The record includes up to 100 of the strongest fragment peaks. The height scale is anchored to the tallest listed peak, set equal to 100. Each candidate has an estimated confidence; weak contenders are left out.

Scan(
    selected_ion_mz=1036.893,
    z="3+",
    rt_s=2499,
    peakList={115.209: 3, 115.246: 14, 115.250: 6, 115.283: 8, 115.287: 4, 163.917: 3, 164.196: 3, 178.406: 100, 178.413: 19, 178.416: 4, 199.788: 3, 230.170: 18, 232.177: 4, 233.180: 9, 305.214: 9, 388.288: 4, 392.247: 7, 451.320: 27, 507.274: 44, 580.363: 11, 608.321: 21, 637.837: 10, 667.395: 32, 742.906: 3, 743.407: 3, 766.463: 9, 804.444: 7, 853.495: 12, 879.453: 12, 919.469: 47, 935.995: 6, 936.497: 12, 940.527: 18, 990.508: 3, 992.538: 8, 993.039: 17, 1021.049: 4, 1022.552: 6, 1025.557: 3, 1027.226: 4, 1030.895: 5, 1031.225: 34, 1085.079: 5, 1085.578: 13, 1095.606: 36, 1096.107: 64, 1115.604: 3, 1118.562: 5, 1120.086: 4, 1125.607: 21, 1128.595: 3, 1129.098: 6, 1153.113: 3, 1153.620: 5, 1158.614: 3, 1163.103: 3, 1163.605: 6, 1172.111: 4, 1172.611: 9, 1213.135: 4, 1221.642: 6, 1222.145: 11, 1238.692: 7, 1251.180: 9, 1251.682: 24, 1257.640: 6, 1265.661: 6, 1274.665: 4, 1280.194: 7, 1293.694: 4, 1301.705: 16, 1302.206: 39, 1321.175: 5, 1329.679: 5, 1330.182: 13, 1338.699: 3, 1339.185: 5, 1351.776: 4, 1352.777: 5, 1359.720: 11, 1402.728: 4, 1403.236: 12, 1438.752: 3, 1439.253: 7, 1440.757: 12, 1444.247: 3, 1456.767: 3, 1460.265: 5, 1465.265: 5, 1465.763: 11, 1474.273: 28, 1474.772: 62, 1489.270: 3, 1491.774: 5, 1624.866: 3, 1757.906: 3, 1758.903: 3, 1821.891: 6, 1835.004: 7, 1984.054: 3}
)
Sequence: (tmtpro)-SDTPVDAQRPIGSEILGQSSVSEK(tmtpro)
Match probability: 0.99
Could also be: none close
Modifications: a TMTpro tag on the N-terminus and a TMTpro tag on K24
Theoretical neutral mass: 3107.6596 Da
Bonds covered: 19 of 23
Annotation:
451.320	y1
580.363	y2
667.395	y3
766.463	y4
853.495	y5
940.527	y6
1125.607	y8
1238.692	y9
1351.776	y10
1624.866	y13
1835.004	y15
1095.606	y18²⁺
1153.113	y19²⁺
1251.180	y21²⁺
1301.705	y22²⁺
392.247	b1
507.274	b2
608.321	b3
804.444	b5
919.469	b6
990.508	b7
1118.562	b8
1274.665	b9
637.837	b9²⁺
742.906	b11²⁺
1757.906	b14
879.453	b14²⁺
935.995	b15²⁺
1984.054	b16
992.538	b16²⁺
1021.049	b17²⁺
1085.079	b18²⁺
1128.595	b19²⁺
1172.111	b20²⁺
1221.642	b21²⁺
1329.679	b23²⁺
1257.640	b9-NH3
1120.086	b19-NH3²⁺
1163.103	b20-H2O²⁺
1163.605	b20-NH3²⁺
1213.135	b21-NH3²⁺
1321.175	b23-NH3²⁺
1030.895	prec-H2O³⁺
1031.225	prec-NH3³⁺
305.214	intact tag
743.407	b11²⁺ M+1
936.497	b15²⁺ M+1
993.039	b16²⁺ M+1
1085.578	b18²⁺ M+1
1096.107	y18²⁺ M+1
1129.098	b19²⁺ M+1
1153.620	y19²⁺ M+1
1172.611	b20²⁺ M+1
1222.145	b21²⁺ M+1
1251.682	y21²⁺ M+1
1302.206	y22²⁺ M+1
1330.182	b23²⁺ M+1
1352.777	y10 M+1
1758.903	b14 M+1

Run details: The sample material stems from Homo sapiens. Proteins were cut into peptides with trypsin. MS/MS on Orbitrap Fusion Lumos, fragmentation by HCD.